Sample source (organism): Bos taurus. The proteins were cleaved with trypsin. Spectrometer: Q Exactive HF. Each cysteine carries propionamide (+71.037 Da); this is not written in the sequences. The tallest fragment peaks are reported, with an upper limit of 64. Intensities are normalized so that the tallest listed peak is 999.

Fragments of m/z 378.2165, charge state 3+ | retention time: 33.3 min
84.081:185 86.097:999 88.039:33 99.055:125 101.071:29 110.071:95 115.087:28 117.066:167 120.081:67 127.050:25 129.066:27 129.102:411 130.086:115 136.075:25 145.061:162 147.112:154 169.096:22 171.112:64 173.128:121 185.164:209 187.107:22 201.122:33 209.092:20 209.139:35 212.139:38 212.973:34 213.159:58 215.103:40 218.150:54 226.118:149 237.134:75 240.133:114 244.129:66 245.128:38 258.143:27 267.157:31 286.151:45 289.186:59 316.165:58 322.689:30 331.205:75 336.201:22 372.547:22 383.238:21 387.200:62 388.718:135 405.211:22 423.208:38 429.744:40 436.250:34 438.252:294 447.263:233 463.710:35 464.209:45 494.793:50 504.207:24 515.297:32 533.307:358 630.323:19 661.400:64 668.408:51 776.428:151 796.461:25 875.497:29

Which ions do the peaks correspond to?
y1 +K at 147.112, y2 +A at 218.150, y3 +A at 289.186, y4 +F at 436.250, y5 +P at 533.307, y5++ at 267.157, y6 +K at 661.400, y6++ at 331.205, y7 +D at 776.428, y7++ at 388.718, y8 +V at 875.497, y8++ at 438.252, y9++ +L at 494.793, b2 +GS at 145.061, b3 +L at 258.143, y1-H2O at 129.102, y1-NH3 at 130.086, y2-NH3 at 201.122, y6-NH3++ at 322.689, b2-H2O at 127.050, b3-H2O at 240.133, a2 at 117.066, internal-LV-CO at 185.164, internal-VD-CO at 187.107, internal-LV at 213.159, internal-VD at 215.103, internal-DK at 244.129, internal-PF at 245.128, internal-PFA at 316.165, internal-PFAA at 387.200, imm. K-NH3 at 84.081, imm. L/I at 86.097, imm. D at 88.039, imm. F at 120.081

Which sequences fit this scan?
GSLVDKPFAAK
Conf.: 0.99

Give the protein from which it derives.
Four and a half LIM domains protein 2 (FHL2, Q2KI95), residues 73 to 83.

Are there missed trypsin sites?
No, none.